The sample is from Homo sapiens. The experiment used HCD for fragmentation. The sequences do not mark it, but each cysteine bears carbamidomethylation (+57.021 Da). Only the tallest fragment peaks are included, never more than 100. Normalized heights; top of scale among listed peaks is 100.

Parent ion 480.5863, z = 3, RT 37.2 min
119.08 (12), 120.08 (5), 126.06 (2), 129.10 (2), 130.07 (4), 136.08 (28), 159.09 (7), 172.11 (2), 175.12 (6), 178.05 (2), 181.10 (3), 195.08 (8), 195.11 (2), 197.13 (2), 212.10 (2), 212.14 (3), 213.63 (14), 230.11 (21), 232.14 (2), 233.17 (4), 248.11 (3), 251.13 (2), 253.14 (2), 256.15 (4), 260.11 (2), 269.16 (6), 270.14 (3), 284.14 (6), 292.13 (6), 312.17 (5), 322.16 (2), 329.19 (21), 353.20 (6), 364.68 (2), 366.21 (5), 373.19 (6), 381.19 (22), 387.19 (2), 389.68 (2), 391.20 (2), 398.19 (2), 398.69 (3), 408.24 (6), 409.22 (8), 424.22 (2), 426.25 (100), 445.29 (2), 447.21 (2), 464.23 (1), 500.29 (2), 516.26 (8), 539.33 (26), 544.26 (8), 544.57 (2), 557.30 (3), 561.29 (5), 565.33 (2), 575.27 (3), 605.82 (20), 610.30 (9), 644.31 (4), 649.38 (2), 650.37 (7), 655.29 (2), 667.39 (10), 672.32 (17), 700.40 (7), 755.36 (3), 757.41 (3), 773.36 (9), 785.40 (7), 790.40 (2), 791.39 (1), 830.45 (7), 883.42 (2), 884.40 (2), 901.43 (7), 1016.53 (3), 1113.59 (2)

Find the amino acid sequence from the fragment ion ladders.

The precursor, m/z 480.5863 with charge state 3+, has neutral mass 1438.737 Da.

y ladder as read from the C-terminus, with water plus a proton (19.018) as the base:
y1 175.12: +156.10 = R
y2 232.14: +57.02 = G
y3 329.19: +97.05 = P
y4 426.25: +97.06 = P
y5 539.33: +113.08 = L/I
y6 667.39: +128.06 = Q
y7 830.45: +163.06 = Y
y8 1016.53: +186.08 = W
y9 1113.59: +97.06 = P
Gap between the last y ion and the whole peptide (MH+): 326.15 = an open gap

b-ion series, N-terminus onward, starting at 1.007 (a proton):
b2 230.11: +229.10 = a gap that may be Q + T (this step gives no order)
b4 424.22: +194.11 = perhaps P + P
b5 610.30: +186.08 = W
b6 773.36: +163.06 = Y
b7 901.43: +128.07 = Q

From b 230.11, y 1113.59 and the neutral mass: 97.05 = P

Partial sequence: {229.10}PPWYQLPPGR. L stands for leucine or isoleucine, which have the same mass.

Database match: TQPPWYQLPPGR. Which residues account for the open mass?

TQ accounts for the 229.10 gap (calc. 229.106).
The peptide's calculated mass is 1438.736 Da.

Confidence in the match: high, 99%
Fragment annotation: imm Y at 136.08 | imm W at 159.09 | y1 at 175.12 | internal-PP at 195.11 | b2-H2O at 212.10 | y4++ at 213.63 | b2 at 230.11 | y2 at 232.14 | internal-PW-CO at 256.15 | internal-PW at 284.14 | internal-YQ at 292.13 | y3-NH3 at 312.17 | y3 at 329.19 | internal-PPW at 381.19 | y4-H2O at 408.24 | y4-NH3 at 409.22 | b4 at 424.22 | y4 at 426.25 | internal-PWY at 447.21 | y5 at 539.33 | internal-PPWY at 544.26 | y9++ at 557.30 | internal-PWYQ at 575.27 | y10++ at 605.82 | b5 at 610.30 | y6-NH3 at 650.37 | y6 at 667.39 | internal-PPWYQ at 672.32 | b6-H2O at 755.36 | b6 at 773.36 | internal-PPWYQL at 785.40 | y7 at 830.45 | b7-H2O at 883.42 | b7-NH3 at 884.40 | b7 at 901.43 | y8 at 1016.53 | y9 at 1113.59